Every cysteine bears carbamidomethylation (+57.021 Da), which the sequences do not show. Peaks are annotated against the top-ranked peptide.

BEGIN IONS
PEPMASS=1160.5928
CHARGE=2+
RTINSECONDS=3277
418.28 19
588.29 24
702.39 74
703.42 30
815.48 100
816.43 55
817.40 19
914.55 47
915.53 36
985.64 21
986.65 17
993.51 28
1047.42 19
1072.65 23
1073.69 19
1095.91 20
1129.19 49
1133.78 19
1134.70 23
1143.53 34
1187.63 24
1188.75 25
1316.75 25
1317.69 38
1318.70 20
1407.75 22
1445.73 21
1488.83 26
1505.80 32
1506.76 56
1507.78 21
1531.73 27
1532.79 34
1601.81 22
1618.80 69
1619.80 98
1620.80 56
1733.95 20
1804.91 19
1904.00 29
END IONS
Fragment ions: {"418.28": "y3", "588.29": "y5", "702.39": "y6", "703.42": "y6 13C", "815.48": "y7", "816.43": "y7 13C", "914.55": "y8", "985.64": "y9", "1072.65": "y10", "1073.69": "y10 13C", "1133.78": "b11", "1187.63": "y11", "1316.75": "y12", "1317.69": "b13-H2O", "1488.83": "b15-NH3", "1505.80": "b15", "1531.73": "y14", "1601.81": "b16-NH3 or y15-NH3", "1618.80": "y15"}
Leading candidate: GLAITFVSSQEDSAVLNAVQDR (confident, 99%)
Modifications: none; Molecular formula: C99H162N28O36; Calculated monoisotopic mass: 2319.1707 Da; Bonds covered: 11 of 21; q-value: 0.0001

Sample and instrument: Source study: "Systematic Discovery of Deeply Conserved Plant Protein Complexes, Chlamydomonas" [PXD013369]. The sample originates from Chlamydomonas reinhardtii. Sample details: run type: fraction series; material: whole cells; fraction: 50. The proteins underwent trypsin digestion. Spectra were acquired by CID fragmentation. Fragments were measured at unit resolution, so match them within 0.5 m/z.